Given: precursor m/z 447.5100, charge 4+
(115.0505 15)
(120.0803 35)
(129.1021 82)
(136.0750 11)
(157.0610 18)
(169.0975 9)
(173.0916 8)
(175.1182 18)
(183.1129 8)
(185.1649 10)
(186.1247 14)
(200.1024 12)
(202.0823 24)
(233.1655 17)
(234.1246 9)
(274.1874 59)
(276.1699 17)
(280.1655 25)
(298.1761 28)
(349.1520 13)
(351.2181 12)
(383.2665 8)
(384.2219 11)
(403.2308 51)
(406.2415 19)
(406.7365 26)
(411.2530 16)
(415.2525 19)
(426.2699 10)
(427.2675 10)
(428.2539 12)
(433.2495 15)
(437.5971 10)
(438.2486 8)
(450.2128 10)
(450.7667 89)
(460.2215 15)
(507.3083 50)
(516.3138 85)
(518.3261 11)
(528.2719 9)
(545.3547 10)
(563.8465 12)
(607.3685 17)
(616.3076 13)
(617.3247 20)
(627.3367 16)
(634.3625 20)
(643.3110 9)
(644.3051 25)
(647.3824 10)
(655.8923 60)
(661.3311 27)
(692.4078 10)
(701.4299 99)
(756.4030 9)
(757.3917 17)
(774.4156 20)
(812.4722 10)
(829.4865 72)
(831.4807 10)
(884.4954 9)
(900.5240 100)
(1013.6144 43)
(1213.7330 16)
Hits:
* SNFKPSLLAQK(+57.02)IEVR (probable)
Modifications: carbamidomethylation on K11 | Error: +0.4 ppm | Share of listed intensity explained: 74% | Bond coverage: 13 of 14 | Organism: Rattus norvegicus | Precursor neutral mass: 1786.011 Da | Residues whose order the peaks leave open: S1-N2
Annotated peaks: imm. F at 120.0803; y1 at 175.1182; internal AQ at 200.1024; b2 at 202.0823; y2 at 274.1874; internal FK at 276.1699; internal PSL-H2O at 280.1655; internal PSL at 298.1761; b3 at 349.1520; y5²⁺ at 351.2181; y3 at 403.2308; y6-H2O²⁺ at 406.2415; y6-NH3²⁺ at 406.7365; y6²⁺ at 415.2525; internal KPSL at 426.2699; internal QK(+57.02)I at 427.2675; y11³⁺ at 437.5971; y7²⁺ at 450.7667; b4-NH3 at 460.2215; y8²⁺ at 507.3083; y4 at 516.3138; y9²⁺ at 563.8465; y10²⁺ at 607.3685; b6-H2O at 643.3110; b6-NH3 at 644.3051; y11-NH3²⁺ at 647.3824; y11²⁺ at 655.8923; b6 at 661.3311; y5 at 701.4299; b7-H2O at 756.4030; b7-NH3 at 757.3917; b7 at 774.4156; y6-NH3 at 812.4722; y6 at 829.4865; y7 at 900.5240; y8 at 1013.6144; y10 at 1213.7330

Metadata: Material from Rattus norvegicus was analysed. The protein sample was treated with trypsin for digestion. Peptides were fragmented with HCD and the spectra were recorded on Orbitrap Exploris 480.